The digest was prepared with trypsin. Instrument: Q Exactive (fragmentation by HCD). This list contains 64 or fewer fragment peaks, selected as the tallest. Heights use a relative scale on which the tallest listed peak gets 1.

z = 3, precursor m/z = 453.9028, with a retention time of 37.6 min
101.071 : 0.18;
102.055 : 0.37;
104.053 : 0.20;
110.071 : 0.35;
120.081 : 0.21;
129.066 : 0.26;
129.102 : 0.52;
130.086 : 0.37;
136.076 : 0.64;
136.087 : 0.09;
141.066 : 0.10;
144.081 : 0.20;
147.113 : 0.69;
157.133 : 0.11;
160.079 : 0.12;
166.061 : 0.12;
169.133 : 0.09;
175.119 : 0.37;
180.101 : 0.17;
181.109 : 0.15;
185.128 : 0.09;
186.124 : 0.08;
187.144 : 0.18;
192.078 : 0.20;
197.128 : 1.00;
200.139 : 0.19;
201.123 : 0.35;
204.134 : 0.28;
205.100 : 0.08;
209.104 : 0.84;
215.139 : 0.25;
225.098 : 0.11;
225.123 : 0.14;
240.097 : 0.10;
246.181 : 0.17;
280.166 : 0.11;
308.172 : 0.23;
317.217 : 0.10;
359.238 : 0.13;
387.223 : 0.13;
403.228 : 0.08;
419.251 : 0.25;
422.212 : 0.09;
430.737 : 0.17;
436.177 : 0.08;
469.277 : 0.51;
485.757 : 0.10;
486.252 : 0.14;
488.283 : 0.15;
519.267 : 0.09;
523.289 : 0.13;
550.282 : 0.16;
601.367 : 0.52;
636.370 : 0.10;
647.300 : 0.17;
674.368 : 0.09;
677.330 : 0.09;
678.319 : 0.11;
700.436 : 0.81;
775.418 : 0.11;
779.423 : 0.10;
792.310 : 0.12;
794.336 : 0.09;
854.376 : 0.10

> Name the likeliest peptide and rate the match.
ELEQSHINYVK
Match probability: 99%
Could also be: n/a

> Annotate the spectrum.
- y1, 147.113
- Imm-Y, 136.076
- y1-H2O, 129.102
- y1-NH3, 130.086
- a1, 102.055
- Imm-H, 110.071
- a2, 215.139
- Imm-Q, 101.071
- y7^2+, 430.737
- y2, 246.181
- y9-H2O^2+, 550.282
- b2-H2O, 225.123
- y8-NH3^2+, 486.252
- y4, 523.289
- y6^2+, 387.223
- y5, 636.370
- y8-H2O^2+, 485.757

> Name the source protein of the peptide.
GRIP and coiled-coil domain-containing protein 2 (GCC2, Q8IWJ2, Homo sapiens), residues 119 to 129.

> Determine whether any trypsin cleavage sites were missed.
No.

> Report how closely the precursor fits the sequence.
Against the calculated m/z of 453.9016, the error is +2.6 ppm.

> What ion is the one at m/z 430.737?
m/z 430.737: y7^2+, the last 7 residues (SHINYVK), charge 2+.